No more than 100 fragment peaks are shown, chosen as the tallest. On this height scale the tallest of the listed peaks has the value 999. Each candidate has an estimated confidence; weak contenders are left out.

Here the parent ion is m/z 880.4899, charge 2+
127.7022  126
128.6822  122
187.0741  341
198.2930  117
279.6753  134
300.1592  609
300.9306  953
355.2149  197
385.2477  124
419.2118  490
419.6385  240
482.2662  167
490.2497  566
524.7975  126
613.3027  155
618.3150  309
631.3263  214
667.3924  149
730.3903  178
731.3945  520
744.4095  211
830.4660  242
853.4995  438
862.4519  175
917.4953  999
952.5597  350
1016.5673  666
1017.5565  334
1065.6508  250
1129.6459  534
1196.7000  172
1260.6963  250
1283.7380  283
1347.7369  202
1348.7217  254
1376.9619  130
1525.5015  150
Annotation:
419.21: y3
490.25: y4
618.32: y5
731.39: y6
830.47: y7
917.50: y8
1016.57: y9
1129.65: y10
1260.70: y11
1347.74: y12
187.07: b2
300.16: b3
631.33: b6
744.41: b7
355.21: y3-64
667.39: y6-64
853.50: y8-64
1065.65: y10-64
1196.70: y11-64
1283.74: y12-64
482.27: b5-18
613.30: b6-18
Proposed peptide: EGLLSMLVSVLQAPM[Oxidation]R (high)
Calculated monoisotopic mass: 1758.9372 Da
Error: +15.9 ppm
Matched intensity: 69%
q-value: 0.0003
Protein match: Large ribosomal subunit protein uL10 (rplJ, A0A1D2L463)
Organism: Brochothrix thermosphacta
Observed mass: 1758.965 Da
Residues the ladder does not order: E1-G2, P14-R16

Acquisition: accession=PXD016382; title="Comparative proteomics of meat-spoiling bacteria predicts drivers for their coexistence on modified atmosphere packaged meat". Sample details: material: bacterial cells; medium: meat simulation medium; time: exponential growth phase. Digestion was done with trypsin. Acquisition: HCD on Q Exactive HF-X.